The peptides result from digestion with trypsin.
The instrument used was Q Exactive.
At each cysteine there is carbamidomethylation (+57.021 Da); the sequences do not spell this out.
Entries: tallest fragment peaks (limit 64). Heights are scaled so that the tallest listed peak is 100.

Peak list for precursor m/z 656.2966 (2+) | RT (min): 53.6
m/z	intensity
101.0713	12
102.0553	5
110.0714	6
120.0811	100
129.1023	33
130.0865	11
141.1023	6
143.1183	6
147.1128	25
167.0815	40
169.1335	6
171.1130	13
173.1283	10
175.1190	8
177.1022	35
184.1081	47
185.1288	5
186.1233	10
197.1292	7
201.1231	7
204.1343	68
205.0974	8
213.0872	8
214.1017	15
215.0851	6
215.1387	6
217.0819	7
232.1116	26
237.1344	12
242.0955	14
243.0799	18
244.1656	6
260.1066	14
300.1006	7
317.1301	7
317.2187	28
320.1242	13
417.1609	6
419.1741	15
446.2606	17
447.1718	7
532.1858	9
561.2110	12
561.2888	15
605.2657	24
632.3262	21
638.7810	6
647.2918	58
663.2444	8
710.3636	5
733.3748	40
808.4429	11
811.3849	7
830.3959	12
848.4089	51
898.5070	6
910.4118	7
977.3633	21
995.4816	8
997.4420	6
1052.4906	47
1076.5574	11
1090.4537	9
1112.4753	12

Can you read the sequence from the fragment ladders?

Precursor record: m/z 656.2966 | charge 2+ | neutral mass 1310.579 Da.

y series from the C-terminal end, starting value H2O + H+ (19.018):
y1 147.1128: +128.0950 = K
y2 204.1343: +57.0215 = G
y3 317.2187: +113.0844 = L/I
y4 446.2606: +129.0419 = E
y5 561.2888: +115.0282 = D
y6 632.3262: +71.0374 = A
y7 733.3748: +101.0486 = T
y8 848.4089: +115.0341 = D
y10 1052.4906: +204.0817 = a gap (could be F + G, in either order)
From the last y ion up to MH+: 259.10 = a gap (could be C(+57.02) + V, or M + Q, in either order)

b ions read from the N-terminal end; the starting point is a proton (1.007):
b2 260.1066: +259.0993 = a gap (could be C(+57.02) + V, or M + Q, in either order)
b3 317.1301: +57.0235 = G

b 317.1301 plus y 848.4089 differs from the neutral mass plus two protons by 147.05 = F

These steps get as far as (259.0993 Da)GFDTADELGK, leaving the gaps open. L = Leu or Ile.

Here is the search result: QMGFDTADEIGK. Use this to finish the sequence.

QM accounts for the 259.0993 gap (calc. 259.099).
Total: 1310.581 Da calculated, 1310.579 Da from the precursor.

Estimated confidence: very high, 99%
Assignments: 120.0811 imm F | 204.1343 y2 | 647.2918 precursor-H2O^2 | 848.4089 y8 | 1052.4906 y10 | 733.3748 y7 | 177.1022 internal-GF-CO | 129.1023 y1-H2O | 317.2187 y3 | 232.1116 a2 | 147.1128 y1 | 632.3262 y6 | 977.3633 b9-H2O | 243.0799 b2-NH3 | 446.2606 y4 | 561.2888 y5 | 242.0955 b2-H2O | 260.1066 b2 | 320.1242 internal-GFD | 171.1130 internal-IG | 830.3959 y8-H2O | 561.2110 b5-H2O | 101.0713 a1 | 130.0865 y1-NH3 | 186.1233 y2-H2O | 1090.4537 b10-H2O | 205.0974 internal-GF | 663.2444 b6-NH3 | 300.1006 b3-NH3 | 447.1718 b4-NH3 | 317.1301 b3 | 217.0819 internal-DT | 143.1183 internal-IG-CO | 417.1609 internal-TADE | 102.0553 imm E